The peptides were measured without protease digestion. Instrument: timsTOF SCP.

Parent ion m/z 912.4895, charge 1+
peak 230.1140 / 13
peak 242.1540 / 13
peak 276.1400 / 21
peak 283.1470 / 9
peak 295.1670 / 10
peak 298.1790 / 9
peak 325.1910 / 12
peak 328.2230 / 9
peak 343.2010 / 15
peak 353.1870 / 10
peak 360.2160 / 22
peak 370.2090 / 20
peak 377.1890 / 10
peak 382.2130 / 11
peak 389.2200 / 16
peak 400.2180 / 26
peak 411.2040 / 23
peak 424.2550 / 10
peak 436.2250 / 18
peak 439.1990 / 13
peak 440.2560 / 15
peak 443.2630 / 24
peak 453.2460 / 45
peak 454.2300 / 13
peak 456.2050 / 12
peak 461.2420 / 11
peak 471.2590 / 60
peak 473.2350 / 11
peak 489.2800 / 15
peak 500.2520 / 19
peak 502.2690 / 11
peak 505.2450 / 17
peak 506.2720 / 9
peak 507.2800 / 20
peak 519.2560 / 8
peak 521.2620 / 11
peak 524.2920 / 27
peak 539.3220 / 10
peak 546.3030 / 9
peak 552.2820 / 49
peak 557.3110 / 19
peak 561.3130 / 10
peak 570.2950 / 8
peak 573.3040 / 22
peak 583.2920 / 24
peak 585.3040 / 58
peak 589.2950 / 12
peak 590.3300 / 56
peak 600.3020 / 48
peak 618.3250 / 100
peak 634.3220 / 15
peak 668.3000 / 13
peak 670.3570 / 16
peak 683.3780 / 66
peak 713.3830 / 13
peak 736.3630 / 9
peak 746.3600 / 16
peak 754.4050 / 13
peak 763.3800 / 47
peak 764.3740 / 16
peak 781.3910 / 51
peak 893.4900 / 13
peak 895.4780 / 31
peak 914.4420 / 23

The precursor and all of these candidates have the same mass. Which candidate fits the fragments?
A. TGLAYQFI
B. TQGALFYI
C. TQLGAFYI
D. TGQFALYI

Option C, TQLGAFYI.

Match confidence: very high, 99%
Peak labels: b2 at 230.1140 | int QL at 242.1540 | int GAF at 276.1400 | y2 at 295.1670 | b3 at 343.2010 | int QLGA at 370.2090 | b4-H2O at 382.2130 | int LGAF at 389.2200 | b4 at 400.2180 | int GAFY at 439.1990 | a5 at 443.2630 | b5-H2O at 453.2460 | b5-NH3 at 454.2300 | b5 at 471.2590 | y5 at 570.2950 | a6 at 590.3300 | b6 at 618.3250 | y6 at 683.3780 | b7-H2O at 763.3800 | b7-NH3 at 764.3740 | b7 at 781.3910